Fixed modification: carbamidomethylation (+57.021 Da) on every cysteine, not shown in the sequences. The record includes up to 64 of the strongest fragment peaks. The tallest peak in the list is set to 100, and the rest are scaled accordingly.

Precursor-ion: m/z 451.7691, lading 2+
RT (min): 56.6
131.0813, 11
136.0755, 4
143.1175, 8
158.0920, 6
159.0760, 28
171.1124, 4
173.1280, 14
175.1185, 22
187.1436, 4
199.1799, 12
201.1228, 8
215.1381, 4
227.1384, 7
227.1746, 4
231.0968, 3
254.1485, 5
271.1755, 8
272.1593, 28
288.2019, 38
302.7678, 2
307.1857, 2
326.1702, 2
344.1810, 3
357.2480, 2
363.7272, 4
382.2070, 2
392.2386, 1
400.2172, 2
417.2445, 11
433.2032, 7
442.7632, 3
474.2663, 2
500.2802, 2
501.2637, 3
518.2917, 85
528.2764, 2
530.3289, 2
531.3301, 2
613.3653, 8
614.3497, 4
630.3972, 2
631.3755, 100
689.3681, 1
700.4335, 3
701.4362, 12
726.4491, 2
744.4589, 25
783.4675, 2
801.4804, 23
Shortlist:
- TGLLTELR	0.99
Mods: none; Molecular formula: C39H71N11O13; Precursor mass error: +0.4 ppm; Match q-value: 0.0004
Assignments: y1 175.1185, y2 288.2019, y3 417.2445, y4 518.2917, y5 631.3755, y6 744.4589, y7 801.4804, b2 159.0760, b3 272.1593, y1-NH3 158.0920, y2-NH3 271.1755, y3-NH3 400.2172, y4-H2O 500.2802, y4-NH3 501.2637, y5-H2O 613.3653, y5-NH3 614.3497, y5-H2O++ 307.1857, y6-H2O 726.4491, y6-H2O++ 363.7272, y7-H2O 783.4675, y7-H2O++ 392.2386, b3-H2O 254.1485, a2 131.0813, p-H2O++ 442.7632, GL-CO internal 143.1175, GL internal 171.1124, LT-CO internal 187.1436, LL-CO internal 199.1799, LT internal 215.1381, LL internal 227.1746, TE internal 231.0968, LTE-H2O internal 326.1702, LTE internal 344.1810

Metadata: Peptides were generated by digestion with trypsin. Data acquired on Q Exactive.